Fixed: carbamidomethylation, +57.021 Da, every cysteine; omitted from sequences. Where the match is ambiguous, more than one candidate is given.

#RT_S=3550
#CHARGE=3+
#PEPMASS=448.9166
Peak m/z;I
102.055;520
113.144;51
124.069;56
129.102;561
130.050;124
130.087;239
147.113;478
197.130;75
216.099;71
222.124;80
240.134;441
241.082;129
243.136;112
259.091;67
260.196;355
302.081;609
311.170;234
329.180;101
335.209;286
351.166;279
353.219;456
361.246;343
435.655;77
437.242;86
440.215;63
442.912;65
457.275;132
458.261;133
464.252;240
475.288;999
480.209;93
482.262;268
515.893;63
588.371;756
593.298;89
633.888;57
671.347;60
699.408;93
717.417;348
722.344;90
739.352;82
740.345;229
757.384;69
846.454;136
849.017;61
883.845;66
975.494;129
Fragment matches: y1+ 147.11; y2+ 260.20; y3+ 361.25; y4+ 475.29; y5+ 588.37; y6+ 717.42; y7+ 846.45; y8+ 975.49; b6+ 757.38; y1-H2O+ 129.10; y1-NH3+ 130.09; y4-H2O+ 457.28; y4-NH3+ 458.26; y6-H2O+ 699.41; b2-NH3+ 240.13; b3-NH3+ 353.22; b4-NH3+ 482.26; b6-H2O+ 739.35; b6-NH3+ 740.35; prec-H2O+++ 442.91; int NT 216.10; int EE-H2O 241.08; int LE 243.14; int EE 259.09; int LNT-H2O 311.17; int LNT 329.18; imm. E 102.06
Interpretation: QKLEEELNTLK
Confidence in the match: 99%
Chemical formula: C58H101N15O21
Error: -1.2 ppm
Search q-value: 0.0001
Protein's organism: Liquorilactobacillus hordei
Observed mass: 1343.728 Da

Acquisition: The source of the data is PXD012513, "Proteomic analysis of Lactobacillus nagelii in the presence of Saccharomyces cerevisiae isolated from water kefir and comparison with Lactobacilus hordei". enzyme=trypsin. Peptides were fragmented with HCD and the spectra were recorded on Q Exactive HF.